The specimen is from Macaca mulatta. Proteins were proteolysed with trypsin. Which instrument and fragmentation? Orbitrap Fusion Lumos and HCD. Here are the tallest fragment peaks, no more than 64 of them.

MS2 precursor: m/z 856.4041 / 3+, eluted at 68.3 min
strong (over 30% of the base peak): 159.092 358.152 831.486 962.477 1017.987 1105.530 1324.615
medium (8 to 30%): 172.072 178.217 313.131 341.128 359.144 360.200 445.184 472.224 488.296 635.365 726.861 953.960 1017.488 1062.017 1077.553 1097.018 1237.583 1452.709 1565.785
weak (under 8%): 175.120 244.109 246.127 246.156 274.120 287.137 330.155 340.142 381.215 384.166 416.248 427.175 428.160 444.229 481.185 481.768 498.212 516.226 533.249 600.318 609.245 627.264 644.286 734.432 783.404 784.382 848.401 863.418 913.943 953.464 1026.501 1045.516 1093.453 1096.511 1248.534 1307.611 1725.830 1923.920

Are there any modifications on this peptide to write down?
Yes. To report: carbamidomethylation on C9 and carbamidomethylation on C13.

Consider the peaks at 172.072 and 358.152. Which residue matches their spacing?
Observed difference: 186.080. Matching residue: tryptophan (W). Residue mass: 186.079.

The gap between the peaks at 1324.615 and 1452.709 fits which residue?
A residue mass of 128.095, that of lysine (K), matches the observed gap of 128.094.

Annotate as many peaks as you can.
| m/z | ion |
|---|---|
| 159.09 | imm. W |
| 172.07 | b(2) |
| 175.12 | y(1) |
| 244.11 | internal-GW |
| 246.13 | internal-WS-CO |
| 246.16 | y(2) |
| 274.12 | internal-WS |
| 287.14 | internal-SAQ |
| 330.16 | a(3) |
| 340.14 | b(3)-H2O |
| 341.13 | b(3)-NH3 |
| 358.15 | b(3) |
| 360.20 | y(3) |
| 416.25 | y(7)++ |
| 427.18 | b(4)-H2O |
| 428.16 | b(4)-NH3 |
| 445.18 | b(4) |
| 472.22 | internal-PTC(cam)I |
| 481.77 | y(8)++ |
| 488.30 | y(4) |
| 498.21 | b(5)-H2O |
| 516.23 | b(5) |
| 600.32 | internal-PTC(cam)IK |
| 635.37 | y(5) |
| 644.29 | b(6) |
| 726.86 | y(12)++ |
| 734.43 | y(6) |
| 783.40 | y(13)++ |
| 831.49 | y(7) |
| 863.42 | y(14)++ |
| 913.94 | y(15)++ |
| 953.46 | y(16)-H2O++ |
| 953.96 | y(16)-NH3++ |
| 962.48 | y(16)++ |
| 1017.49 | y(17)-H2O++ |
| 1017.99 | y(17)-NH3++ |
| 1026.50 | y(17)++ |
| 1062.02 | y(18)++ |
| 1077.55 | y(9) |
| 1097.02 | y(19)-NH3++ |
| 1105.53 | y(19)++ |
| 1237.58 | y(10) |
| 1324.62 | y(11) |
| 1452.71 | y(12) |
| 1565.79 | y(13) |
| 1725.83 | y(14) |
| 1923.92 | y(16) |

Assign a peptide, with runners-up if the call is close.
NGWSAQPTC(cam)IKSC(cam)DMPVFKNAR - very high, 99%